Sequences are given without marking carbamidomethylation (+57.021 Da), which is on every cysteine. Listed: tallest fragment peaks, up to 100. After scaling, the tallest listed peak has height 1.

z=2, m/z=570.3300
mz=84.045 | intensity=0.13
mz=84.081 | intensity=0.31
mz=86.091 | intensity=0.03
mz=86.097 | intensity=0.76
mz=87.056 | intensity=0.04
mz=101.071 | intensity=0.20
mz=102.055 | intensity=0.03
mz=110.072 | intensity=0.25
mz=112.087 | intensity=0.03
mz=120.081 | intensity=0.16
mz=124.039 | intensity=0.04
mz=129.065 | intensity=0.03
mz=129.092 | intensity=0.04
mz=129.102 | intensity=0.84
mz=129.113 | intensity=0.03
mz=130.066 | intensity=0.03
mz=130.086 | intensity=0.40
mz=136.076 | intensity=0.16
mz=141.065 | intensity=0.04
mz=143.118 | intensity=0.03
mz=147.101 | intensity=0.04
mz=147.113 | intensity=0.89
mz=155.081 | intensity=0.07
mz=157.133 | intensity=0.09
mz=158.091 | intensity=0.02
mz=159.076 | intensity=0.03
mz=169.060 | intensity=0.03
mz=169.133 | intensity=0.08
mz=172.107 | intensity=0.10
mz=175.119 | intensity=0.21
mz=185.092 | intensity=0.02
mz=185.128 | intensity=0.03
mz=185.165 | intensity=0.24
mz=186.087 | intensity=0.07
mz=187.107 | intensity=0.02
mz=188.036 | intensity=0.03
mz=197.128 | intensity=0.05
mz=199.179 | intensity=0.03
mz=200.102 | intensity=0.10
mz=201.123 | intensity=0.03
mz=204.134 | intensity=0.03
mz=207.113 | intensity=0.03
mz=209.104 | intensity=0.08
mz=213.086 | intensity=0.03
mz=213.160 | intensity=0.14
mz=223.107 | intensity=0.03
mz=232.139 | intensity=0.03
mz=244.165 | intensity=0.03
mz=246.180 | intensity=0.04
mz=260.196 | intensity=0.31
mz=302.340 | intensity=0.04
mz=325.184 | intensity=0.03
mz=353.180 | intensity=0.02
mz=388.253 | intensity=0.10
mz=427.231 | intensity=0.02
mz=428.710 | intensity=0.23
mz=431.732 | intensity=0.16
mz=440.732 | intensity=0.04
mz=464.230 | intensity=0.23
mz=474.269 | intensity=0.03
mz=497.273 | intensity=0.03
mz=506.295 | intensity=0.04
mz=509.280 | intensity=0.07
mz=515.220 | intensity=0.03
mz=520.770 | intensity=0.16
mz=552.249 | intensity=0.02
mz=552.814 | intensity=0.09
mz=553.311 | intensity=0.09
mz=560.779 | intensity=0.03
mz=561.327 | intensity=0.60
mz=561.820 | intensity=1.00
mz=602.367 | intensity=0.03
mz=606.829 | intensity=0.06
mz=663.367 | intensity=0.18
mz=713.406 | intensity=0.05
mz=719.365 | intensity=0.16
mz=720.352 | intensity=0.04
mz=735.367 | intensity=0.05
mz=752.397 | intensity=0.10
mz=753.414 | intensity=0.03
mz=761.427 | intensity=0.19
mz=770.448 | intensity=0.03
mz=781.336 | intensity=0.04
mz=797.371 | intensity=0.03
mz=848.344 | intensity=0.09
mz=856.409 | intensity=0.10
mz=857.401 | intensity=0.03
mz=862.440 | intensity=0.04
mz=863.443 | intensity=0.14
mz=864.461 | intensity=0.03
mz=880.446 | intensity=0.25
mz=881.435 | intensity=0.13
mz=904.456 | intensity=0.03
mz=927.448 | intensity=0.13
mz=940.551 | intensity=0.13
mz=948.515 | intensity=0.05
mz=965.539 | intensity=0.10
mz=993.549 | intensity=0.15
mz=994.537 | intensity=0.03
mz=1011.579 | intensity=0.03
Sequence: QAGIRPEQIK (fairly confident, 95%)
Modified residues: none
Precursor mass error: -0.4 ppm
Bond coverage: 6 of 9
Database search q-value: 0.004
Assigned peaks: 84.045 [E-H2O immonium]; 84.081 [K-NH3 immonium]; 86.097 [L/I immonium]; 101.071 [a_1]; 102.055 [E immonium]; 112.087 [R-NH3 immonium]; 129.065 [int(AG)]; 129.102 [y_1-H2O]; 129.113 [R immonium]; 130.086 [y_1-NH3]; 147.113 [y_1]; 172.107 [a_2]; 200.102 [b_2]; 260.196 [y_2]; 353.180 [b_4-NH3]; 388.253 [y_3]; 431.732 [b_8-H2O^2+]; 440.732 [b_8^2+]; 497.273 [b_9^2+]; 506.295 [y_9^2+]; 509.280 [b_5-NH3]; 561.327 [precursor-H2O^2+]; 561.820 [precursor-NH3^2+]; 735.367 [b_7-NH3]; 752.397 [b_7]; 753.414 [y_6-NH3]; 770.448 [y_6]; 862.440 [b_8-H2O]; 863.443 [b_8-NH3]; 880.446 [b_8]; 940.551 [y_8]; 965.539 [a_9]; 993.549 [b_9]; 1011.579 [y_9]

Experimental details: Proteins were digested with trypsin.